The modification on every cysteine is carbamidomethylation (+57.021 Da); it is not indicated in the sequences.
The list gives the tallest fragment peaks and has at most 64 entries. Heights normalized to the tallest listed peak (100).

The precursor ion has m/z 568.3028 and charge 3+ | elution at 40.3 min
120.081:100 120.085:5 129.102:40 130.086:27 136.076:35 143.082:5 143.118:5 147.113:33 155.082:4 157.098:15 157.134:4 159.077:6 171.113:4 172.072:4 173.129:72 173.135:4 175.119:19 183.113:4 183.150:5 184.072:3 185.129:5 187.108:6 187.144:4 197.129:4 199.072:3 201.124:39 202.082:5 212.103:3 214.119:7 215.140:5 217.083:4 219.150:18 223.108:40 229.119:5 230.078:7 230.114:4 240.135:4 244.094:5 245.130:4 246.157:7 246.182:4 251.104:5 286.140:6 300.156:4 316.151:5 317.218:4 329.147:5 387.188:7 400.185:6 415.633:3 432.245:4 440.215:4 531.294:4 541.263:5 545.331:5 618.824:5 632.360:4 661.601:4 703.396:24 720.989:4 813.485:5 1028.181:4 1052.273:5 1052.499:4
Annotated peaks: {"147.113": "y(1) +K", "246.182": "y(2) +V", "317.218": "y(3) +A", "432.245": "y(4) +D", "545.331": "y(5) +L", "632.360": "y(6) +S", "703.396": "y(7) +A", "201.124": "b(2) +SL", "129.102": "y(1)-H2O", "130.086": "y(1)-NH3", "183.113": "b(2)-H2O", "541.263": "b(6)-H2O", "173.129": "a(2)", "212.103": "internal SAA-H2O", "230.114": "internal SAA", "286.140": "internal DAV", "300.156": "internal DIA", "316.151": "internal SLD", "329.147": "internal VND", "387.188": "internal DIAS", "400.185": "internal AVND"}
Candidate: SLESAAVNDIASLDAVK (0.99)
Chemical formula: C72H123N19O28
Theoretical neutral mass: 1701.8785 Da
Intensity explained: 44%
Bonds covered: 8 of 16
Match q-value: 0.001
Observed mass: 1701.887 Da
Order not shown by the fragments: S1-L2, E3-I10

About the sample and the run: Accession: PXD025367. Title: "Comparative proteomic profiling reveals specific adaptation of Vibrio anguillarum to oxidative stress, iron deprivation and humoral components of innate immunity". Sampled organism(s): Vibrio anguillarum. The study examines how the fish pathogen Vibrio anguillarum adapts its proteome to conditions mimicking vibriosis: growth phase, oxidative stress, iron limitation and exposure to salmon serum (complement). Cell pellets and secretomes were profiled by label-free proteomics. The proteins underwent trypsin digestion. The fragmentation method was HCD, and the measurements were made on Q Exactive.